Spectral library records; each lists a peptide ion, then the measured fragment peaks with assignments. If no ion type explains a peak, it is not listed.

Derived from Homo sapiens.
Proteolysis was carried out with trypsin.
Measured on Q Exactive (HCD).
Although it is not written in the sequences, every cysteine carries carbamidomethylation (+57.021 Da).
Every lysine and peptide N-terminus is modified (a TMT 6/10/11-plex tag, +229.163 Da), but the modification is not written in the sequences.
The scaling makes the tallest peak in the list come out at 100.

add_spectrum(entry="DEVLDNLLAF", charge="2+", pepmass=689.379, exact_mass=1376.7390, mzs=[102.055,120.081,157.134,166.087,185.129,201.124,229.119,230.078,230.171,237.124,343.162,345.197,446.247,474.241,545.314,573.309,686.393,801.420,887.469,897.449,898.438,915.464,1000.552,1028.548], intensities=[6,18,4,16,4,2,6,9,10,7,5,7,3,18,6,44,27,66,9,3,3,100,8,21], label=["imm E","imm F","int(LA-CO)","y1","int(LA)","int(EV-CO)","int(EV)","int(DN)","intact tag","y2","int(LDN)","b1","a2","b2","a3","b3","b4","b5","a6","b6-H2O","b6-NH3","b6","a7","b7"])
How sure: 99%

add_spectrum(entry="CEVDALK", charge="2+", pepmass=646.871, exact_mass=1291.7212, mzs=[102.055,230.171,362.207,376.277,390.204,489.362,519.244,560.400,618.315,675.426,733.342,774.488,804.387,917.456], intensities=[5,100,5,37,6,11,13,19,7,10,29,6,9,10], label=["imm E","intact tag","a1","y1","b1","y2","b2","y3","b3","y4","b4","y5","b5","b6"])
How sure: 99%

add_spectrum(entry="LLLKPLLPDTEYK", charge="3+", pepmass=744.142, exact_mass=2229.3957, mzs=[136.076,230.171,315.260,343.255,376.276,456.339,463.845,539.341,568.914,625.458,668.380,731.499,769.425,884.460,926.680,981.512,1094.591,1304.735], intensities=[15,100,10,20,55,15,21,11,26,14,5,5,18,5,5,34,5,12], label=["imm Y","intact tag","a1","b1","y1","b2","b4++","y2","b6++","b7++","y3","b9++","y4","y5","b4","y6","y7","y9"])
How sure: 99%